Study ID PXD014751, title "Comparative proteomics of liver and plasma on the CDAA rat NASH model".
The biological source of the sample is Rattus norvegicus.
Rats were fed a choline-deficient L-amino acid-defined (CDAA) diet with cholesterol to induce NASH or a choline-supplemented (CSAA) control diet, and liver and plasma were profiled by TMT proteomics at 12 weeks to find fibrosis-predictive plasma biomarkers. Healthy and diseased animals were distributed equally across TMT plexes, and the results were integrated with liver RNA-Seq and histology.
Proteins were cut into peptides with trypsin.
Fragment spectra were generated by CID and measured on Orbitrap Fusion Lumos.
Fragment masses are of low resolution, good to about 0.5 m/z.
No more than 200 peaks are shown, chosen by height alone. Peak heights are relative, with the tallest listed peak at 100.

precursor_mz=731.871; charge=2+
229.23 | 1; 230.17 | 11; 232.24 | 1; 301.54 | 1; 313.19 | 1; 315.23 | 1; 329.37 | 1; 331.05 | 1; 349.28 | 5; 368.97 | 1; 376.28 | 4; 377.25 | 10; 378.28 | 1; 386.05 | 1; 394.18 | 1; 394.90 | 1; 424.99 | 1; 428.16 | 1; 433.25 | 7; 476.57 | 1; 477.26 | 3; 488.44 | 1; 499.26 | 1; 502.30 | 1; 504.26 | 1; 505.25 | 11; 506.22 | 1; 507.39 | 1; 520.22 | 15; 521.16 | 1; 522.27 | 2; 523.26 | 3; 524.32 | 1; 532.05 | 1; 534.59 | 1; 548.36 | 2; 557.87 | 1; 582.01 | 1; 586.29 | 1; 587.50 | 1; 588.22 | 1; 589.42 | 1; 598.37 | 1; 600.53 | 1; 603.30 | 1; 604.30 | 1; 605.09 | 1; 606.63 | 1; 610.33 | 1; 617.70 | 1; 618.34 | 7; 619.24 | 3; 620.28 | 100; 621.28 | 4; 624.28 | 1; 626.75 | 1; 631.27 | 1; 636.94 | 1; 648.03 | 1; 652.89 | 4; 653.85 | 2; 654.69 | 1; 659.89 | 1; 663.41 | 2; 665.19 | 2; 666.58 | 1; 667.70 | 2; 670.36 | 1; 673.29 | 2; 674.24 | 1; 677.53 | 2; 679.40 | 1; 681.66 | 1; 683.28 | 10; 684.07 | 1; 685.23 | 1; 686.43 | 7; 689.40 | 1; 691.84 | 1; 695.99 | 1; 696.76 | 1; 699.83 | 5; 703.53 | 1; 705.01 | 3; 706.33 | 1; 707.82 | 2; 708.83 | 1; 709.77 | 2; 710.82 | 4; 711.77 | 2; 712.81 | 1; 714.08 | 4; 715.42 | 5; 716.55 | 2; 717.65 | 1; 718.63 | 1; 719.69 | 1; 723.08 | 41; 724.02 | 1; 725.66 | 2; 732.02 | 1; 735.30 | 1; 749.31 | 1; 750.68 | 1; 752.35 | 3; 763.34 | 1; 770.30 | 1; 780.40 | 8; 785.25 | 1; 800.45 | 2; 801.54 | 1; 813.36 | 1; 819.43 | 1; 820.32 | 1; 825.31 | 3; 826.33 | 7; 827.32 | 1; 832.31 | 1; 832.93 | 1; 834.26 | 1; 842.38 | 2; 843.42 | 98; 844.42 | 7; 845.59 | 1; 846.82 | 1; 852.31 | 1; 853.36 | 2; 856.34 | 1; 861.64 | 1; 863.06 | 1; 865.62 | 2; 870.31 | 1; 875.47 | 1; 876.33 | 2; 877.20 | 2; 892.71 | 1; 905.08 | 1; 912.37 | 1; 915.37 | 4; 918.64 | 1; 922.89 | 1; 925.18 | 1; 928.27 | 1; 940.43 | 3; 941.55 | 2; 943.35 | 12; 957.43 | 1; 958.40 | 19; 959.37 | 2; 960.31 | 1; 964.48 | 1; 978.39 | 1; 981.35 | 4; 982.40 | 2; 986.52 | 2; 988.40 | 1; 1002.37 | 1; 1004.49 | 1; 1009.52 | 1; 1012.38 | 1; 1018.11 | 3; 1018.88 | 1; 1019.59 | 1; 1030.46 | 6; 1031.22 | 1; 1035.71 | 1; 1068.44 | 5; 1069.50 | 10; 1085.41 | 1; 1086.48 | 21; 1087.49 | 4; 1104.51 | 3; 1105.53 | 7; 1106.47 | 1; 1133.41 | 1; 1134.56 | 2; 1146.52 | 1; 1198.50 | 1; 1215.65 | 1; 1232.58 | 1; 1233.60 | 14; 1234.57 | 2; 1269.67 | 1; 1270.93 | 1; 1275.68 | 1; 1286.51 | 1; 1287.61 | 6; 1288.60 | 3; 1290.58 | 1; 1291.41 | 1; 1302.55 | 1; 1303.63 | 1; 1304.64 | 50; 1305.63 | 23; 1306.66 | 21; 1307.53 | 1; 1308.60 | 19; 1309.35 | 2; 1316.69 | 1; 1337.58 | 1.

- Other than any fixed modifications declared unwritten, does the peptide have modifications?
  Yes, as follows: a TMT 6/10/11-plex tag on the N-terminus, carbamidomethylation on C4 and a TMT 6/10/11-plex tag on K8.

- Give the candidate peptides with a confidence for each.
  (tmt)-FQDC(cam)YSGK(tmt)
Estimated probability: 99%
Not ruled out: n/a

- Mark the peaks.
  [(349.28, "a1"), (376.28, "y1"), (377.25, "b1"), (378.28, "b1+i"), (433.25, "y2"), (477.26, "a2"), (505.25, "b2"), (506.22, "b2+i"), (520.22, "y3"), (521.16, "y3+i"), (620.28, "b3"), (621.28, "b3+i"), (683.28, "y4"), (723.08, "parent-H2O²⁺"), (752.35, "a4"), (780.40, "b4"), (825.31, "y5-H2O"), (826.33, "y5-NH3"), (827.32, "y5-NH3+i"), (843.42, "y5"), (844.42, "y5+i"), (915.37, "a5"), (940.43, "y6-H2O"), (941.55, "y6-H2O+i"), (943.35, "b5"), (958.40, "y6"), (959.37, "y6+i"), (1030.46, "b6"), (1068.44, "y7-H2O"), (1069.50, "b7-H2O or y7-NH3"), (1086.48, "y7")]

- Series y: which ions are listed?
  y1, y2, y3, y4, y5, y6 and y7.

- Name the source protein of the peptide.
  Enoyl-CoA hydratase, mitochondrial (Echs1, P14604), residues 108 to 115.

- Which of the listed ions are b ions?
  b1, b2, b3, b4, b5 and b6.

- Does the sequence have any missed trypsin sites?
  There are none.